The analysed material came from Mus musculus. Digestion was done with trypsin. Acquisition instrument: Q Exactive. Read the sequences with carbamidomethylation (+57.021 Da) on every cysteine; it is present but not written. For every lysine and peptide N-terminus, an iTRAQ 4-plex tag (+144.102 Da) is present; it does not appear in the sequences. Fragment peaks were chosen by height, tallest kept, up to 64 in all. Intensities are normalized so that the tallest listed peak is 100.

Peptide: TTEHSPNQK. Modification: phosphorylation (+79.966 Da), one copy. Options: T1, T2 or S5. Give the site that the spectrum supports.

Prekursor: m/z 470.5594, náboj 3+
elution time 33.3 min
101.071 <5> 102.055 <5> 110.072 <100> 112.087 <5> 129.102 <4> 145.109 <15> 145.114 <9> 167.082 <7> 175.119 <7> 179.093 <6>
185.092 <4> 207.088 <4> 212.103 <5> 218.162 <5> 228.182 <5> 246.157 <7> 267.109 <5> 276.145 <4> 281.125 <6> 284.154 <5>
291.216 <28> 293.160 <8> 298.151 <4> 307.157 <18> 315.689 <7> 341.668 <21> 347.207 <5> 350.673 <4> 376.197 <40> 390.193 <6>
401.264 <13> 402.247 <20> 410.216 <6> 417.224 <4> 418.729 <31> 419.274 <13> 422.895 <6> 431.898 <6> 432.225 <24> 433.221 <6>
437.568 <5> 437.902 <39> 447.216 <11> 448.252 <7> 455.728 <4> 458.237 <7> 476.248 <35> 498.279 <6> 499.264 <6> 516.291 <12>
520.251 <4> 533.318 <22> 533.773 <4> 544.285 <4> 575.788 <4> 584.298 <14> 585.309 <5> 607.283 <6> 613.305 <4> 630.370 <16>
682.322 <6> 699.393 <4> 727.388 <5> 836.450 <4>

The evidence from b4^2+ at 307.157, b2 at 347.207 and b3 at 476.248 fits S5 and not T2. b1 at 246.157, b4^2+ at 307.157 and b3 at 476.248 will fit S5 but will not fit T1. It is on S5, making the peptide TTEHS[Phospho]PNQK.

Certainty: very strong
Assigned peaks: 101.071: imm(Q), 102.055: imm(E), 110.072: imm(H), 145.109: whole tag, 212.103: internal PN, 218.162: a1, 246.157: b1, 267.109: internal EH, 291.216: y1, 298.151: b4-18^2+, 307.157: b4^2+, 315.689: y4^2+, 341.668: b5-98^2+, 347.207: b2, 390.193: b6-98^2+, 401.264: y2-18, 402.247: y2-17, 418.729: y6-98^2+, 419.274: y2, 437.902: prec-98^3+, 447.216: b7-98^2+, 448.252: a3, 458.237: b3-18, 476.248: b3, 516.291: y3-17, 533.318: y3, 533.773: y8-98^2+, 585.309: a4, 613.305: b4, 630.370: y4, 699.393: y5-98, 836.450: y6-98